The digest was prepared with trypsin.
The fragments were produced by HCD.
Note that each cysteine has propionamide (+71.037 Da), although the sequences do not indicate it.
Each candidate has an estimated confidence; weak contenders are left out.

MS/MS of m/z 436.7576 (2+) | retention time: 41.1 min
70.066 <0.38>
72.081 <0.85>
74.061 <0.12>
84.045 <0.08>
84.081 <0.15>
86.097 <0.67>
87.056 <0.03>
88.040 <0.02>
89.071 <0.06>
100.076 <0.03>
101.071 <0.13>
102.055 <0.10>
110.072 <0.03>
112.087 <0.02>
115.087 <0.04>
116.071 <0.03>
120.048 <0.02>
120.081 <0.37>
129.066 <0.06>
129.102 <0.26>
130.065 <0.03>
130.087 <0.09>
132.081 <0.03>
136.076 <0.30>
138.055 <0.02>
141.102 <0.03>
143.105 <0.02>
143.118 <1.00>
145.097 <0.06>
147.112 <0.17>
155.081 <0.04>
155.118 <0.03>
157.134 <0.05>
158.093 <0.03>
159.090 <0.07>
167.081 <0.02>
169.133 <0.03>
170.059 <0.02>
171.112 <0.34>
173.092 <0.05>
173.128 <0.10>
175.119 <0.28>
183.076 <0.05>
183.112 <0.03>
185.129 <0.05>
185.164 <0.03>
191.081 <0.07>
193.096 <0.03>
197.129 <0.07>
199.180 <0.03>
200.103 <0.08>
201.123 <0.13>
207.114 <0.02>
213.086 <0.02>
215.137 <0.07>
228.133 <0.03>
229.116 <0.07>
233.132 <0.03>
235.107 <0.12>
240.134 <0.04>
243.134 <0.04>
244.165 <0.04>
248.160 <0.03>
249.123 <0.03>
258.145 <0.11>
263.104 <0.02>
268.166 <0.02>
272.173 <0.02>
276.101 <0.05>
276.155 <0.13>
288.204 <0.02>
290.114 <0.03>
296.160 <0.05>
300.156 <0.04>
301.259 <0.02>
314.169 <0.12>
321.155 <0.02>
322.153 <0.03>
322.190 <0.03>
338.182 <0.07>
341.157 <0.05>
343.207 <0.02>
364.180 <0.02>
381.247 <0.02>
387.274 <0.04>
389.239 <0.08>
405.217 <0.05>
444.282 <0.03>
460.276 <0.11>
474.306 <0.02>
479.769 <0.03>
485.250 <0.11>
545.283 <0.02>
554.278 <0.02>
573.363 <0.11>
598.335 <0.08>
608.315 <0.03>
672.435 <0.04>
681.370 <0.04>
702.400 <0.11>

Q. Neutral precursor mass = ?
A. 871.501 Da, from (m/z − 1.00728) × 2.

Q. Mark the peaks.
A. 147.112 y1+, 276.155 y2+, 389.239 y3+, 460.276 y4+, 573.363 y5+, 702.400 y6+, 171.112 b2+, 300.156 b3+, 129.102 y1-H2O+, 130.087 y1-NH3+, 258.145 y2-H2O+, 143.118 a2+, 157.134 internal IA-CO, 185.129 internal IA, 201.123 internal VE-CO, 215.137 internal EI-CO, 229.116 internal VE, 243.134 internal EI, 296.160 internal EIA-H2O, 314.169 internal EIA, 72.081 Imm-V, 84.045 Imm-E-H2O, 84.081 Imm-K-NH3, 86.097 Imm-L/I, 102.055 Imm-E

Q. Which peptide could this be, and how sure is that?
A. AVEIAIEK, probability 0.99

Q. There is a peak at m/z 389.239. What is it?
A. m/z 389.239 represents y3+, namely the last 3 residues (IEK), charge 1+.